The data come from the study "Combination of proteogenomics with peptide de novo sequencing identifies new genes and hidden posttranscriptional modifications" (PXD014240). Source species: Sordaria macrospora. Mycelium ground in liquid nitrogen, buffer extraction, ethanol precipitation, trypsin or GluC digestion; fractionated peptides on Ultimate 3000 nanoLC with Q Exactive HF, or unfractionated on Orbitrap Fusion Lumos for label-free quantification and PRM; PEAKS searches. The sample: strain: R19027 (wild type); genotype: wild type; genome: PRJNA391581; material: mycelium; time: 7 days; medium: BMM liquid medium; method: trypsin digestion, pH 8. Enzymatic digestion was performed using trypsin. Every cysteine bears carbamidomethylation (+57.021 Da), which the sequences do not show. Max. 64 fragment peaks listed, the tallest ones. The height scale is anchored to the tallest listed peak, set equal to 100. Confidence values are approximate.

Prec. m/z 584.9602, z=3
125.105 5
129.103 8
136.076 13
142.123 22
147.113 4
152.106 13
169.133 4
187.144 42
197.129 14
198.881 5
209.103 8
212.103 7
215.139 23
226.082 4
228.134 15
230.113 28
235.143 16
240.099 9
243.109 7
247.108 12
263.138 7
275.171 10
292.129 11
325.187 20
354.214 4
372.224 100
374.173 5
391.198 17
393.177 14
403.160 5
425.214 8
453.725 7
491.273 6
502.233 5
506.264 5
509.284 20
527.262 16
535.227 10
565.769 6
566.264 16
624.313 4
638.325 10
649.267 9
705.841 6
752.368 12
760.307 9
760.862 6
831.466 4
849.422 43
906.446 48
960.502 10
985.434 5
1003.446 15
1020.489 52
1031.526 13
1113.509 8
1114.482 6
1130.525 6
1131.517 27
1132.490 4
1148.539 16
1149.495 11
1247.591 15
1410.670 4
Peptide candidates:
1. LTQYVQNGPNEHPGAK | 99%
Molecular formula: C76H117N23O25; Precursor mass error: -0.2 ppm; Cleavages seen: 13 of 15; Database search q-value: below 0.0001; From protein: DNA-directed RNA polymerase subunit (SMACR_05005, A0A8S9A4X7); Species: Sordaria macrospora; Measured neutral mass: 1751.859 Da; Order not fixed by the main ion series: L1-T2, G14-A15
Marked peaks: {"y1-H2O": 129.103, "imm. Y": 136.076, "y1": 147.113, "a2": 187.144, "b2-H2O": 197.129, "int. PN": 212.103, "b2": 215.139, "int. VQ": 228.134, "int. TQ": 230.113, "int. YV-CO": 235.143, "int. QN": 243.109, "int. YV": 263.138, "y3": 275.171, "int. QY": 292.129, "b3-H2O": 325.187, "y4-H2O": 354.214, "y4": 372.224, "int. QYV": 391.198, "int. TQY": 393.177, "y8++": 425.214, "y9++": 453.725, "y10-NH3++": 502.233, "b4": 506.264, "y5": 509.284, "y11-H2O++": 565.769, "y11-NH3++": 566.264, "y12++": 624.313, "y6": 638.325, "y13++": 705.841, "y7": 752.368, "y14-H2O++": 760.862, "y8": 849.422, "y9": 906.446, "y10": 1020.489, "y11-H2O": 1130.525, "y11-NH3": 1131.517, "y11": 1148.539, "y13": 1410.670}